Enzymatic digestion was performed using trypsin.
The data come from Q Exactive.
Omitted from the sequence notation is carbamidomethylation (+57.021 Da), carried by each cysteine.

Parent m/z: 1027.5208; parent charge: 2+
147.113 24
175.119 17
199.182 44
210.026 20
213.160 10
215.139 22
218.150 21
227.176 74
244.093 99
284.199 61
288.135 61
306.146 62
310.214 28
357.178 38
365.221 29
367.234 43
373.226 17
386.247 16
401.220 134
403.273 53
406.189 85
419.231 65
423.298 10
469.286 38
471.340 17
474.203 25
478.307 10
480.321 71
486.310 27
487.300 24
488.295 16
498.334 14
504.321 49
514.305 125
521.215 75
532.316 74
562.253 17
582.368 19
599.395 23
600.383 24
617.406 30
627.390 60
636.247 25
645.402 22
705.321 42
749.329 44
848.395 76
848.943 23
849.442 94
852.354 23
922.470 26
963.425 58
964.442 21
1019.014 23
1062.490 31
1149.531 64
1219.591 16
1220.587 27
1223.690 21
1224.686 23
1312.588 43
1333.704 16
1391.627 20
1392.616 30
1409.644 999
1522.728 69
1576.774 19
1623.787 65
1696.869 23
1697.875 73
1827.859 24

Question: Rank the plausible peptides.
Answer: LLGFTIPYSVDVIDDACR, confident, 99%

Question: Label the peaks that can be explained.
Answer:
175.12: y1
406.19: y3
521.22: y4
636.25: y5
749.33: y6
848.40: y7
963.43: y8
1062.49: y9
1149.53: y10
1312.59: y11
1409.64: y12
705.32: y12^2+
1522.73: y13
1623.79: y14
1827.86: y16
227.18: b2
284.20: b3
532.32: b5
645.40: b6
1391.63: y12-H2O
1392.62: y12-NH3
514.31: b5-H2O
627.39: b6-H2O
199.18: a2
504.32: a5
617.41: a6
1019.01: parent-NH3^2+
213.16: internal VI
215.14: internal TI
288.14: internal GFT-H2O
306.15: internal GFT
419.23: internal LGFT
562.25: internal PYSVD

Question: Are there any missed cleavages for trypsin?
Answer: Zero missed sites.

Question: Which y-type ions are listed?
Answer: y1, y3, y4, y5, y6, y7, y8, y9, y10, y11, y12, y13, y14 and y16.

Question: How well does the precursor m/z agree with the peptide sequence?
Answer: theoretical_mz=1027.5168; error=+3.9 ppm.

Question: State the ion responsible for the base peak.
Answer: The ion observed at m/z 1409.644 is y12. It represents the last 12 residues (PYSVDVIDDACR), charge 1+.